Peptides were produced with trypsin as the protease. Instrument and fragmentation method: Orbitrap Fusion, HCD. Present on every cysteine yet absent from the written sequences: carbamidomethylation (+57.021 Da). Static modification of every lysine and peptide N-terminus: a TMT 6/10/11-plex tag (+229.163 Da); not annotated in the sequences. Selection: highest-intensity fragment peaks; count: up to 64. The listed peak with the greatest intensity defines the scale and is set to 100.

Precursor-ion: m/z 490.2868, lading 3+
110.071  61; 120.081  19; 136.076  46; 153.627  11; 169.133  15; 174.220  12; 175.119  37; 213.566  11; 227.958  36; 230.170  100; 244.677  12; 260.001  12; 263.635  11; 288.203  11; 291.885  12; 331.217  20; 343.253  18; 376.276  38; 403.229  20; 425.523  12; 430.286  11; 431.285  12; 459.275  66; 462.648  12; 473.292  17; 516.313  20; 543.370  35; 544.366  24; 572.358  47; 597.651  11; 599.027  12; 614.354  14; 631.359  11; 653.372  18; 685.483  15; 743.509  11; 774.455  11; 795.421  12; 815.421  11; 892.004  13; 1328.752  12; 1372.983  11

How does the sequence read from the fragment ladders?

Taking the precursor at m/z 490.2868 with its charge of 3+, we get a neutral mass of 1467.839 Da.

Beginning at water plus a proton (19.018), read the y ions from the C-terminus:
y1 175.119: +156.101 = R
y3 403.229: +228.110 = a gap that could be D + L/I, or E + V, or M + P
y4 516.313: +113.084 = L/I
y5 653.372: +137.059 = H
From the last y ion to the intact peptide (MH+): 815.47 = a gap, not read here

b ions read from the N-terminal end; the starting point is a proton (1.007):
b1 331.217: +330.210 = T with the terminal +229.16
b2 459.275: +128.058 = Q
b3 572.358: +113.083 = L/I

b 572.358 plus y 653.372 differs from the neutral mass plus two protons by 244.12 = a gap that could be F + P, or L/I + M

That gives TQL[gap 244.12]HL[gap 228.110]R; these steps do not settle the rest. Any L could be I.

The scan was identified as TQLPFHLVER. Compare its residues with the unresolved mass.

- PF: calculated 244.121, observed 244.12
- VE: calculated 228.111, observed 228.110
Total: 1467.840 Da calculated, 1467.839 Da from the precursor.

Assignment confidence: very high, 99%
Peak identities: 230.170 -> cleaved tag | 459.275 -> b2 | 110.071 -> Imm-H | 572.358 -> b3 | 175.119 -> y1 | 544.366 -> a3 | 331.217 -> b1 | 516.313 -> y4 | 403.229 -> y3 | 120.081 -> Imm-F | 653.372 -> y5 | 431.285 -> a2